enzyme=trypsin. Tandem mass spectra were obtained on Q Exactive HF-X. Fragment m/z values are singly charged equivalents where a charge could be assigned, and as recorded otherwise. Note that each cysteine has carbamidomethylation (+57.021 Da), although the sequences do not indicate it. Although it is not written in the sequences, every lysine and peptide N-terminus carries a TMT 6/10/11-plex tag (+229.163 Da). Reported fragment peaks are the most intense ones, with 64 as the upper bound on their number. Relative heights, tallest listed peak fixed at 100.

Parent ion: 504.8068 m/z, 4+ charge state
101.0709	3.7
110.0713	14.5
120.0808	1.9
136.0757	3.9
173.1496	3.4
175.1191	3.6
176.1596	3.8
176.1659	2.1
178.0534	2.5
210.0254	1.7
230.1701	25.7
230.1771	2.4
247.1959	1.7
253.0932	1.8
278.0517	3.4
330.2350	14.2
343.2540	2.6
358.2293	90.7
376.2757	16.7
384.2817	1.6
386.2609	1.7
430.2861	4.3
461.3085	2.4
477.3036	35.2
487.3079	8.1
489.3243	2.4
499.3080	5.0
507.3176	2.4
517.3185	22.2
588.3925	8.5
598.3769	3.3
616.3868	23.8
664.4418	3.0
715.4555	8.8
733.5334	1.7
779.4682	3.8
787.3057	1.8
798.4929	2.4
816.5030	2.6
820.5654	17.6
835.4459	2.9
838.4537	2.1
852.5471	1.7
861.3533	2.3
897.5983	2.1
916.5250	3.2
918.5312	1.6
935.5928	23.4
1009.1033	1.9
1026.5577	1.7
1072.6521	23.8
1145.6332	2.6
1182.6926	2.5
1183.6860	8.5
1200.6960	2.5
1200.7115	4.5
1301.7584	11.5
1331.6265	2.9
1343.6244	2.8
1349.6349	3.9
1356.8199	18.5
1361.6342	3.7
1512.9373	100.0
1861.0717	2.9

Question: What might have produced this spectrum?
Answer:
1) LSSVVTQHDSKK: confident

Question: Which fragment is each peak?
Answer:
mz,ion
101.07,Imm-Q
110.07,Imm-H
230.17,whole tag
343.25,b1
376.28,y1
430.29,b2
489.32,a3
499.31,b3-18
517.32,b3
588.39,a4
598.38,b4-18
616.39,b4
715.46,b5
733.53,y2
798.49,b6-18
816.50,b6
820.57,y3
935.59,y4
1072.65,y5
1182.69,y6-18
1183.69,y6-17
1200.71,y6
1301.76,y7

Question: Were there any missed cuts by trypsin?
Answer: 1; cleavage was missed after K11.

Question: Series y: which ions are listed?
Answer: y1, y2, y3, y4, y5, y6 and y7.

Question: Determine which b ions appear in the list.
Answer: b1, b2, b3, b4, b5 and b6.

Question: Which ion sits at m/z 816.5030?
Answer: The signal at m/z 816.5030 is annotated b6: the first 6 residues (LSSVVT), charge 1+.